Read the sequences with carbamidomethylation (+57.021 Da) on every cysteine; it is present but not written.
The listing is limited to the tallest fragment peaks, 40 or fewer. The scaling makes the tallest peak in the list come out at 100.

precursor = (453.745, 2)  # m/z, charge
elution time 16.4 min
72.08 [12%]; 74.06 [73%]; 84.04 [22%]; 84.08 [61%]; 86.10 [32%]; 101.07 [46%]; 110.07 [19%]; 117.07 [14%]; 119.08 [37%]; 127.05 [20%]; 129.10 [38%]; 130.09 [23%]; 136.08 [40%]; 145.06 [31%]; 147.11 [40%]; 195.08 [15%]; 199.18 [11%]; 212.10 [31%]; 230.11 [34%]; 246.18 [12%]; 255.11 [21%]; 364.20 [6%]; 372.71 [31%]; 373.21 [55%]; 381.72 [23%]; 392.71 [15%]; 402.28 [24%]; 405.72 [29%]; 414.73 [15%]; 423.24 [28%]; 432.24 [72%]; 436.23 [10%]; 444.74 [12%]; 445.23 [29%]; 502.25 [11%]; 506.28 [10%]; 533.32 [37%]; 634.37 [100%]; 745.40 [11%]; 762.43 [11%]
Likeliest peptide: [Carbamyl]-TQTMRVK (99%)
PTMs: carbamylation on the N-terminus; Molecular formula: C36H67N13O12S; Calculated monoisotopic mass: 905.4753 Da; Matched intensity: 68%; Taxon: Homo sapiens
Assignments:
72.08 [12%] immonium V; 74.06 [73%] immonium T; 84.04 [22%] immonium Q-NH3; 84.08 [61%] immonium K-NH3; 86.10 [32%] none; 101.07 [46%] immonium Q; 110.07 [19%] none; 117.07 [14%] a1; 119.08 [37%] none; 127.05 [20%] none; 129.10 [38%] y1-H2O; 130.09 [23%] y1-NH3; 136.08 [40%] none; 145.06 [31%] b1; 147.11 [40%] y1; 195.08 [15%] none; 199.18 [11%] none; 212.10 [31%] int QT-H2O; 230.11 [34%] int QT; 246.18 [12%] y2; 255.11 [21%] b2-H2O; 364.20 [6%] none; 372.71 [31%] y6-H2O(2+); 373.21 [55%] y6-NH3(2+); 381.72 [23%] y6(2+); 392.71 [15%] none; 402.28 [24%] y3; 405.72 [29%] none; 414.73 [15%] none; 423.24 [28%] none; 432.24 [72%] none; 436.23 [10%] none; 444.74 [12%] parent-H2O(2+); 445.23 [29%] parent-NH3(2+); 502.25 [11%] none; 506.28 [10%] none; 533.32 [37%] y4; 634.37 [100%] y5; 745.40 [11%] y6-NH3; 762.43 [11%] y6

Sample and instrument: The sample was sourced from Homo sapiens. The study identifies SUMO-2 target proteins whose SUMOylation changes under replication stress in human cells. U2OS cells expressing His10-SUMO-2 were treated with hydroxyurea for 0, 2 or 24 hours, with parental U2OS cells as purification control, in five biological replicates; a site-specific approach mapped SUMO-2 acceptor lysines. Sample details: strain: U2OS; treatment: hydroxyurea; time: 24 h; extract: His10-SUMO-2 conjugate purification (denaturing). Digestion protease: trypsin. Spectra were acquired by HCD fragmentation.